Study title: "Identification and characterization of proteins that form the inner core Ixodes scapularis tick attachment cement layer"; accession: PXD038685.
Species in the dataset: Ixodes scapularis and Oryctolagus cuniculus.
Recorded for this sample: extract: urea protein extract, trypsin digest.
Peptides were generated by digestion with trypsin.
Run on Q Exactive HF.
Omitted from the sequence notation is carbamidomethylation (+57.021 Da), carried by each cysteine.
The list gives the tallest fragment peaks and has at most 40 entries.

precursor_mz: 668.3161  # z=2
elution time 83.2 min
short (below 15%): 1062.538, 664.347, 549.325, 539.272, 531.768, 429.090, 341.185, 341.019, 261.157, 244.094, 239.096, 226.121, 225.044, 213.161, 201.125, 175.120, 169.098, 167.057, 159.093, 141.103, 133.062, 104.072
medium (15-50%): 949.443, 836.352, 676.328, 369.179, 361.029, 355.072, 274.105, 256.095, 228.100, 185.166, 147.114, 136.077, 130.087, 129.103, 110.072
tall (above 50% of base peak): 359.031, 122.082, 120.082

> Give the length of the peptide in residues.
Number of residues: 11.

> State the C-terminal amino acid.
That is lysine (K).

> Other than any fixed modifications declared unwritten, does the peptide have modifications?
No, none.

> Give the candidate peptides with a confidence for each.
DGTILCHFMNK, 99%

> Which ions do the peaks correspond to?
110.072 -> Imm-H, 120.082 -> Imm-F, 129.103 -> y1-H2O, 130.087 -> y1-NH3, 147.114 -> y1, 256.095 -> b3-H2O, 261.157 -> y2, 274.105 -> b3, 369.179 -> b4-H2O, 531.768 -> y8^2, 539.272 -> y4, 676.328 -> y5, 836.352 -> y6, 949.443 -> y7, 1062.538 -> y8

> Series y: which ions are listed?
y1, y2, y4, y5, y6, y7 and y8.

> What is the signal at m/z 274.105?
The annotation at m/z 274.105 is b3, which stands for the first 3 residues (DGT), charge 1+.

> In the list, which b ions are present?
b3.